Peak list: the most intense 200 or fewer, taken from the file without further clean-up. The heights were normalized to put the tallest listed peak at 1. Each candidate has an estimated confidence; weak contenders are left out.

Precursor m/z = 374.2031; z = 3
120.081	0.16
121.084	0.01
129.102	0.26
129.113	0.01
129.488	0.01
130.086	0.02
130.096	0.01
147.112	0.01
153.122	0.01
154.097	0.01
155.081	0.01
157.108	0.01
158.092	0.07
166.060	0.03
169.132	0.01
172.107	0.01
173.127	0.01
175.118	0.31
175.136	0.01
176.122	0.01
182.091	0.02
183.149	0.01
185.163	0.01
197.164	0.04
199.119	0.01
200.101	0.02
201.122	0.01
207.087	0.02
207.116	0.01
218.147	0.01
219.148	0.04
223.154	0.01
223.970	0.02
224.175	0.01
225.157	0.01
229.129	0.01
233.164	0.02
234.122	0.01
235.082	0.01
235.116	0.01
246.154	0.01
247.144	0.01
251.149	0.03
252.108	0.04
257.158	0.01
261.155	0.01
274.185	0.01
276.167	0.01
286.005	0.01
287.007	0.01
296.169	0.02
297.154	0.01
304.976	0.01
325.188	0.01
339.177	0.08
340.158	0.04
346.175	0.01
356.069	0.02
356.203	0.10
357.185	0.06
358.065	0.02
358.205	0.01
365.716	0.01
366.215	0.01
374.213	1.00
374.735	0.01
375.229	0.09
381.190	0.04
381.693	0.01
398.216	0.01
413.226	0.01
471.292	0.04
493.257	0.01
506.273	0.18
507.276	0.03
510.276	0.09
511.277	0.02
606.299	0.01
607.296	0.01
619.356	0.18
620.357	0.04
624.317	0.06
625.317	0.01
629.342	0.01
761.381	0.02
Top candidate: VFIHNPHTR
Posterior probability: 0.99
Alternatives: -
Mods: none; Chemical formula: C51H77N17O12; Theoretical neutral mass: 1119.5938 Da; Share of listed intensity explained: 26%; Cleavages seen: 7 of 8; From protein: BBSome complex member BBS2 (Bbs2, Q9CWF6); Position in protein: 40-48; Taxon: Mus musculus; Neutral mass: 1119.587 Da; Residues whose order the peaks leave open: V1-F2
Assigned peaks: 175.118 [y1], 276.167 [y2], 413.226 [y3], 207.116 [y3^2], 510.276 [y4], 624.317 [y5], 761.381 [y6], 381.190 [y6^2], 247.144 [b2], 157.108 [y1-18], 158.092 [y1-17], 493.257 [y4-17], 606.299 [y5-18], 229.129 [b2-18], 346.175 [b6-17^2], 219.148 [a2], 398.216 [int FIH], 120.081 [imm. F], 129.113 [imm. R], 121.084 [imm. F iso1], 176.122 [y1 iso1], 381.693 [y6^2 iso1], 511.277 [y4 iso1], 625.317 [y5 iso1]

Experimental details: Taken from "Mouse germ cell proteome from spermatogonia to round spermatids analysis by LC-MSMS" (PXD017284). The sample is from Mus musculus. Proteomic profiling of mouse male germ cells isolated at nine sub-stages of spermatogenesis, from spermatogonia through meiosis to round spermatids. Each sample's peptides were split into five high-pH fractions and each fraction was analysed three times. Experimental condition: material: male germ cells; fraction: fraction 5. Proteolytic enzyme: trypsin. Note that the data were acquired on Q Exactive HF with HCD fragmentation.